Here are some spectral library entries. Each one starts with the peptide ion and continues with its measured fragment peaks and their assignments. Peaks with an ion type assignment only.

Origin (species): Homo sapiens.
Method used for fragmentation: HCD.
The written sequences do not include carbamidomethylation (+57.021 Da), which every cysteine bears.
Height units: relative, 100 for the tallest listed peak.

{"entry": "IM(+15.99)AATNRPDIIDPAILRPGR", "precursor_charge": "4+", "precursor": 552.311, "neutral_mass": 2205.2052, "mz": [141.103, 155.082, 169.098, 175.120, 197.129, 213.088, 261.128, 268.167, 282.182, 311.183, 312.166, 329.195, 332.165, 356.236, 391.757, 431.770, 440.282, 468.269, 581.355, 598.384, 602.010, 610.881, 625.692, 649.372, 694.441, 698.384, 698.720, 716.919, 765.477, 862.531, 879.561], "RelativeIntensity": [2, 1, 5, 2, 5, 1, 5, 1, 2, 1, 1, 7, 2, 1, 1, 4, 100, 1, 4, 2, 1, 3, 3, 9, 3, 1, 2, 2, 3, 2, 2], "ann": ["PA-CO internal", "PG internal", "PA internal", "y1", "b2-CH4SO", "PD internal", "b2", "b3-CH4SO", "PAI internal", "y3-H2O", "y3-NH3", "y3", "b3", "y6++", "y7++", "y8-NH3++", "y8++", "y4-NH3", "y5-NH3", "y5", "y16+++", "y11++", "y17+++", "y18+++", "y6-NH3", "y19+++", "y19+++ 13C", "y13++", "y7-NH3", "y8-NH3", "y8"]}
Confidence in the match: 0.99